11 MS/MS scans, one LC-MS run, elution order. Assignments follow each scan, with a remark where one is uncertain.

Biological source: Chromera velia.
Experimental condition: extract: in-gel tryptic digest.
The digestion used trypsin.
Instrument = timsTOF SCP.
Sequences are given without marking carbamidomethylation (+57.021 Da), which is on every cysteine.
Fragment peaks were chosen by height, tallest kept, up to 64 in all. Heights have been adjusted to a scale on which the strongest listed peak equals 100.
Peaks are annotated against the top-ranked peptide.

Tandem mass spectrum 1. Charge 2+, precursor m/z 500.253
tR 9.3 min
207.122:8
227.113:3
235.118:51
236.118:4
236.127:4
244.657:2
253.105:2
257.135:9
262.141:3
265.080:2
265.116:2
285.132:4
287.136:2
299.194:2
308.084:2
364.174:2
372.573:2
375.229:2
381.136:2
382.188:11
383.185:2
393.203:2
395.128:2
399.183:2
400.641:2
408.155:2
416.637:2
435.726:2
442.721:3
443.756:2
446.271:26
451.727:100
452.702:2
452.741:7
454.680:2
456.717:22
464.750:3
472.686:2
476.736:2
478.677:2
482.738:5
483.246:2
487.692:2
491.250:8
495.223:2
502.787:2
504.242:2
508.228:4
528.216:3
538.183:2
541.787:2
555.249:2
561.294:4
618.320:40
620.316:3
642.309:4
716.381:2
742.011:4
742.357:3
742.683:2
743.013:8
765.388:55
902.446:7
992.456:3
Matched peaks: a2 at 207.122, b2 at 235.118, internal HF at 285.132, b3-H2O at 364.174, b3 at 382.188, y8-H2O^2 at 442.721, y4 at 446.271, y8^2 at 451.727, precursor-H2O^2 at 491.250, y5 at 561.294, y6 at 618.320, y7 at 765.388, y8 at 902.446
Proposed peptide: PHFGDALSR 99%
Share of listed intensity explained: 67% | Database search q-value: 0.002

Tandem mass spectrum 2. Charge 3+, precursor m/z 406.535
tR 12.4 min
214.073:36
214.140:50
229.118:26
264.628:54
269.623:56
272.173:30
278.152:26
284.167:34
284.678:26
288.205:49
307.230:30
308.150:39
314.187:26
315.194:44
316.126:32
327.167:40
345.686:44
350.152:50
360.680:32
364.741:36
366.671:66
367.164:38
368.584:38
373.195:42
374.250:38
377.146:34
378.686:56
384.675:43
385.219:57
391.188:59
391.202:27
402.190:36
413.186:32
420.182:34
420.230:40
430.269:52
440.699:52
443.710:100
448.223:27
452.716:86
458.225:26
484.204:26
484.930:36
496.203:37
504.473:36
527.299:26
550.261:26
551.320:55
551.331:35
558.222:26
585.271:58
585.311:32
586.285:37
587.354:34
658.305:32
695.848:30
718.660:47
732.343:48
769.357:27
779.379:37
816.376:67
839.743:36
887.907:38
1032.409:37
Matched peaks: y4^2 at 264.628, y6^2 at 366.671, y3 at 391.188, y7^2 at 402.190, y8-H2O^2 at 443.710, y8^2 at 452.716, y5 at 585.271, y6 at 732.343
Proposed peptide: DVVTAFGHSER 99%
Share of listed intensity explained: 19% | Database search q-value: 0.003

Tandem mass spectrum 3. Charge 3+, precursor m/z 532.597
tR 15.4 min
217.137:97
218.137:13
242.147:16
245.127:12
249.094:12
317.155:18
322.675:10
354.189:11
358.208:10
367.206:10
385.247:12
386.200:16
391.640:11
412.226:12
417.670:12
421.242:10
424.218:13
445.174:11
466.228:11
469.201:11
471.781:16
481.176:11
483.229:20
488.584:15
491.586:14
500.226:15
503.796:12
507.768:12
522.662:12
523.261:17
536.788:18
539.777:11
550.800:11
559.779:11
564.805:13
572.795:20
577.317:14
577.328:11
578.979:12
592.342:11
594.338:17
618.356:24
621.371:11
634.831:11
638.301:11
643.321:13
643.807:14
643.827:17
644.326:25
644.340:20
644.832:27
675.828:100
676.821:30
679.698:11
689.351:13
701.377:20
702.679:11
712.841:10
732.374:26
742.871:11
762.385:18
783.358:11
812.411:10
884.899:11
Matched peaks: a2 at 217.137, y4 at 424.218, y9^2 at 483.229, y15^3 at 488.584, y10^2 at 539.777, y11-NH3^2 at 559.779, y13-H2O^2 at 638.301, y14-CH4SO^2 at 643.827, y14-CH4SO^2+i at 644.326, y14-CH4SO^2+2i at 644.832, y14^2 at 675.828, y15^2 at 732.374
Proposed peptide: MLGASGIHVGTM(ox)GYGK with an M+1 precursor 50% / MLGASGIH(ox)VGTMGYGK with an M+1 precursor 15%
These differ only in where the modification sits.

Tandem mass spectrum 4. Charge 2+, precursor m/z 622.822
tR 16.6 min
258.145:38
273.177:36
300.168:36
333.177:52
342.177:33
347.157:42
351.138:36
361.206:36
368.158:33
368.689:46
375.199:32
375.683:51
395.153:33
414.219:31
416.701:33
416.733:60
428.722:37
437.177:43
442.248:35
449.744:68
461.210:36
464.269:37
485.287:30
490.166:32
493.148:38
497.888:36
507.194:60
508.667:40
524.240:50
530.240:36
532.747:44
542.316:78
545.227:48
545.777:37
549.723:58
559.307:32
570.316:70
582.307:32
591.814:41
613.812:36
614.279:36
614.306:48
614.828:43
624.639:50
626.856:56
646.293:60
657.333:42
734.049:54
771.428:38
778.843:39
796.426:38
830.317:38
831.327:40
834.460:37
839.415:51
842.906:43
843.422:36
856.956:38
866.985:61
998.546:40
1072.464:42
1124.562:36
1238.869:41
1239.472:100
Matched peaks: nothing assigned
Proposed peptide: no confident match

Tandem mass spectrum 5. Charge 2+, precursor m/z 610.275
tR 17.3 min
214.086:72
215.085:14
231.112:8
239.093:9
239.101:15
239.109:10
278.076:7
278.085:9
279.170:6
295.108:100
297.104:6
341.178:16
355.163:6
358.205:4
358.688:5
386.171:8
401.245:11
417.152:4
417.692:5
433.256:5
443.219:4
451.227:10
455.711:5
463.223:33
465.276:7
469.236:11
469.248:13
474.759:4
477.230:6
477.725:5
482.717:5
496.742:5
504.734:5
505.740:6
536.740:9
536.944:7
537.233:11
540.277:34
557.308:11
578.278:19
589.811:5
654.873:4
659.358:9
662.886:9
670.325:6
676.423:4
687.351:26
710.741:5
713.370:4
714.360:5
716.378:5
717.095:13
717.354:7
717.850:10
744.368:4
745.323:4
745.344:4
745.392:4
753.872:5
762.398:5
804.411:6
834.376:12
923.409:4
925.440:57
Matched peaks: b2-CH4SO at 231.112, y2 at 239.101, b2 at 295.108, internal PDK at 341.178, y3 at 386.171, b7^2 at 417.692, y8^2 at 463.223, internal PDKQ at 469.236, b8-NH3^2 at 482.717, y9^2 at 536.740, internal PDKQA at 540.277, precursor-CH4SO^2 at 578.278, b7 at 834.376, y8 at 925.440
Proposed peptide: FM(ox)PDKQAFGY 99%
Share of listed intensity explained: 45% | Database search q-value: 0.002

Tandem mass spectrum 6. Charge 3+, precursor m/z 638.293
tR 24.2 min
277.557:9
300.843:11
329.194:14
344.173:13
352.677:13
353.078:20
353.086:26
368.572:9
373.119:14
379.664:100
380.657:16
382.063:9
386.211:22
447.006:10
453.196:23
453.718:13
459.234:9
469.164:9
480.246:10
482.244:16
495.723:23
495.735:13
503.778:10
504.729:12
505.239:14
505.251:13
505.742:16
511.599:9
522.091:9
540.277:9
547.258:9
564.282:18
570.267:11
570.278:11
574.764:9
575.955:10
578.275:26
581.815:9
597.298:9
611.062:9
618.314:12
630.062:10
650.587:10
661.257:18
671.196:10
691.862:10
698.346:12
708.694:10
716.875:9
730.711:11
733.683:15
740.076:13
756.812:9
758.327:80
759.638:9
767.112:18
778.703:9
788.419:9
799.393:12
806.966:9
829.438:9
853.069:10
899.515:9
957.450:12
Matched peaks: y3 at 329.194, b6^2 at 344.173, internal PCD at 373.119, y7^2 at 379.664, y4 at 386.211, y8^2 at 453.196, b9-H2O^2 at 495.735, b5 at 540.277, b10^2 at 578.275, y7 at 758.327
Proposed peptide: PDKQAFGYTFPCDGPGR 85%
Share of listed intensity explained: 33% | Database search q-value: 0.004

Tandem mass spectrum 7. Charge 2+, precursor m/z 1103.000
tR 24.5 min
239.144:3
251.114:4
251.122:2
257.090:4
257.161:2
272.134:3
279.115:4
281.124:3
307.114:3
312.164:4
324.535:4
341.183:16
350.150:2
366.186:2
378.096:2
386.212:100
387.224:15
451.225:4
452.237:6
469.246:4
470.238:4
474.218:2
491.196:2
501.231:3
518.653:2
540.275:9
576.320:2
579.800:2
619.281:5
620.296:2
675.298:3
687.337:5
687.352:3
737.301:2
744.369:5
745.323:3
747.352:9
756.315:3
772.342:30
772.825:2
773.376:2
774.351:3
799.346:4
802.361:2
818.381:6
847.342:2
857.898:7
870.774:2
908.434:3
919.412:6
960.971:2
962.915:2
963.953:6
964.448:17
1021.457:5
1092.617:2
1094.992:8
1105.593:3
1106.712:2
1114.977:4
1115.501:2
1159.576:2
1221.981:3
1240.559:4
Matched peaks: nothing assigned
Proposed peptide: no peptide assigned

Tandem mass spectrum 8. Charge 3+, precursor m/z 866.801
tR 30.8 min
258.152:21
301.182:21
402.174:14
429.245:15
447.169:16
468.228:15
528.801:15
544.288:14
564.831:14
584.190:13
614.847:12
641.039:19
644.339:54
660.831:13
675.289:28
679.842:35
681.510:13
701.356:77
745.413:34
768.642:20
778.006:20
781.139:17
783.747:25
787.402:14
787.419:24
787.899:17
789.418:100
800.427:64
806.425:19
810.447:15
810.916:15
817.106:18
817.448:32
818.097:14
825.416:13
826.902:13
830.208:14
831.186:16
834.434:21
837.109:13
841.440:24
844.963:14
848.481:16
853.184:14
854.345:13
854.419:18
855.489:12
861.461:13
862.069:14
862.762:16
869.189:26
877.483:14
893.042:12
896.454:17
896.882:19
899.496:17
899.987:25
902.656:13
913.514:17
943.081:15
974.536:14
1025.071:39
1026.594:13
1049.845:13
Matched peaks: b2 at 258.152, y3 at 301.182, y4 at 429.245, y6 at 644.339, b12^2 at 679.842, y7 at 701.356, y8 at 800.427, y16-H2O^2 at 810.447, b15-H2O^2 at 834.434, b16^2 at 899.987, y9 at 913.514, y10 at 1026.594
Proposed peptide: TRFVLTNEGPNQ(deam)LTILVGSQQGPK 35% / TRFVLTN(deam)EGPNQLTILVGSQQGPK 25% / TRFVLTNEGPN(deam)QLTILVGSQQGPK 20%
These differ only in where the modification sits.

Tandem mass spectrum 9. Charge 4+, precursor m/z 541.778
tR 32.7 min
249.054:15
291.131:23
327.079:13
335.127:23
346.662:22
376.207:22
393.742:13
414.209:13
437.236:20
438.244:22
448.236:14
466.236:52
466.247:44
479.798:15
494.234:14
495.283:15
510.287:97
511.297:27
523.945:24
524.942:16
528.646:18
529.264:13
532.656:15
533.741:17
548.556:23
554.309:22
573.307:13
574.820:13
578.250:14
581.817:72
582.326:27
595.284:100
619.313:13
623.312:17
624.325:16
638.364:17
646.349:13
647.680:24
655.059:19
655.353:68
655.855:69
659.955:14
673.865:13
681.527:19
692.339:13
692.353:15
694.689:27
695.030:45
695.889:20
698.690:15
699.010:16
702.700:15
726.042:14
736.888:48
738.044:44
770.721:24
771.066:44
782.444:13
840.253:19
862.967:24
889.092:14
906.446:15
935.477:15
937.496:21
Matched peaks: y10^3 at 437.236, a4 at 438.244, b4-H2O at 448.236, b4 at 466.236, internal HNLE at 494.234, y8^2 at 510.287, y12^3 at 523.945, y9-NH3^2 at 573.307, b5-NH3 at 578.250, y9^2 at 581.817, b5 at 595.284, y10-H2O^2 at 646.349, y10^2 at 655.353, y10^2+i at 655.855, b6 at 692.339, y11^2 at 736.888
Proposed peptide: THNLEPYFE(me)SFINNLRR 40%

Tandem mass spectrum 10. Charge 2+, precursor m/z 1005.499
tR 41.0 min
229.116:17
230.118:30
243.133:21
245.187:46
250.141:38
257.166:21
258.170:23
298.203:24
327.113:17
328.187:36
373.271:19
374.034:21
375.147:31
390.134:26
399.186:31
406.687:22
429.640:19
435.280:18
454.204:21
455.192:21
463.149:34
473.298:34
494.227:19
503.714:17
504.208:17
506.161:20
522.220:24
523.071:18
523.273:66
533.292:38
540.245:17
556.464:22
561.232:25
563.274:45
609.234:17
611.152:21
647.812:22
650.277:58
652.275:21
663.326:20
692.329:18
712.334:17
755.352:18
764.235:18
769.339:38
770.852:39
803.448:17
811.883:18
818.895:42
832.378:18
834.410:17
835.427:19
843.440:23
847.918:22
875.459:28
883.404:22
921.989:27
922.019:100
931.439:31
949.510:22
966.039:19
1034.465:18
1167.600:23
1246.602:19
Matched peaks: y2 at 245.187, b4 at 375.147, y4 at 473.298, a5 at 494.227, b5-H2O at 504.208, b5 at 522.220, b6 at 650.277
Proposed peptide: TSDAFQGGGIQMTSGVVELL 85%
Share of listed intensity explained: 14% | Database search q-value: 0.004

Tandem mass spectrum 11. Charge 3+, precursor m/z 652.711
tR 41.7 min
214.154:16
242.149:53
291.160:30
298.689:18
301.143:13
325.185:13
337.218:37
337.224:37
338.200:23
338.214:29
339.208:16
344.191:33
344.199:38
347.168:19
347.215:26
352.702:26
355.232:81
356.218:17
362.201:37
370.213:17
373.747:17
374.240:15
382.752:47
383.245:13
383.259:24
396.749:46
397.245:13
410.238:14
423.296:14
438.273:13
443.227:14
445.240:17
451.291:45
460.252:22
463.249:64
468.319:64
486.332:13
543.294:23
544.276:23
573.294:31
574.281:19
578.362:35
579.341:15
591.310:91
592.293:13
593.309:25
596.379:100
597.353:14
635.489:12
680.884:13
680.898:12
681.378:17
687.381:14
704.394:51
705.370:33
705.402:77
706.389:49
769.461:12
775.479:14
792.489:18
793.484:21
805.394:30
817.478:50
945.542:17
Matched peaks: a2 at 214.154, b2 at 242.149, internal QPV at 325.185, b3-H2O at 337.224, b3-NH3 at 338.214, y4-H2O at 344.191, internal PVF at 344.199, y7^2 at 352.702, b3 at 355.232, internal Q(deam)LI at 356.218, y4 at 362.201, internal LQPV at 438.273, y5-H2O at 445.240, b4-NH3 at 451.291, y5 at 463.249, b4 at 468.319, internal PVFAQ(deam) at 544.276, y6-H2O at 573.294, y6-NH3 at 574.281, b5-H2O at 578.362, b5-NH3 at 579.341, y6 at 591.310, b5 at 596.379, y13^2 at 680.884, y7-NH3 at 687.381, y7 at 704.394, b7-NH3 at 775.479, b7 at 792.489, y8 at 817.478
Proposed peptide: QILLQPVFAQ(deam)LIQTASGK 35% / QILLQPVFAQLIQTASGK with an M+1 precursor 20% / QILLQ(deam)PVFAQLIQTASGK 5%